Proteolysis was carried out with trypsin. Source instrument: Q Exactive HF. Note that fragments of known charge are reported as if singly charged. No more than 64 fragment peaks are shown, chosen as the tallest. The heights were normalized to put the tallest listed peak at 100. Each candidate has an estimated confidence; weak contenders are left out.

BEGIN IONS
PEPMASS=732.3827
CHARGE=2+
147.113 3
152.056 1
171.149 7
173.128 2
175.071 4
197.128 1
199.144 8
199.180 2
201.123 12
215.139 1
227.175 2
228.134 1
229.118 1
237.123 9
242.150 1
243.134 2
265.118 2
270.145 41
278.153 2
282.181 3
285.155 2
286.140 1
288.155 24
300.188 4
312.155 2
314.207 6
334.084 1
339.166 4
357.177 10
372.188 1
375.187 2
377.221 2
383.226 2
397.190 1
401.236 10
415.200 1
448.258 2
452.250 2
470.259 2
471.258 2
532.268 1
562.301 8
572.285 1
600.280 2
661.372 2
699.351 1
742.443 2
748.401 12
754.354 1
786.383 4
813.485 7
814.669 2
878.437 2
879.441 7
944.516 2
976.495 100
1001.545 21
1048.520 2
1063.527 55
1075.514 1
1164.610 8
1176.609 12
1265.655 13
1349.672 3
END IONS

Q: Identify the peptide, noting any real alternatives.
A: SSLLSPMSVNAVMK
Chance of being right: 0.99

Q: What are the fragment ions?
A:
m/z 147.113: y1
m/z 173.128: internal-SL-28
m/z 175.071: b2
m/z 199.180: internal-LL-28
m/z 201.123: internal-SL
m/z 227.175: internal-LL
m/z 270.145: b3-18
m/z 278.153: y2
m/z 285.155: internal-VNA
m/z 288.155: b3
m/z 314.207: internal-SLL
m/z 372.188: internal-SVNA
m/z 377.221: y3
m/z 383.226: b4-18
m/z 401.236: b4
m/z 415.200: internal-PMSV
m/z 448.258: y4
m/z 470.259: b5-18
m/z 532.268: y10^2
m/z 562.301: y5
m/z 600.280: internal-PMSVNA
m/z 661.372: y6
m/z 748.401: y7
m/z 879.441: y8
m/z 976.495: y9
m/z 1063.527: y10
m/z 1176.609: y11

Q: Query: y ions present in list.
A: y1, y2, y3, y4, y5, y6, y7, y8, y9, y10 and y11.

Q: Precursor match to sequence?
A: The calculated m/z equals 732.3835; accordingly, the error equals -1.0 ppm.

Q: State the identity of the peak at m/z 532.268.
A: The peak at m/z 532.268 comes from y10^2, that is, the last 10 residues (SPMSVNAVMK), charge 2+.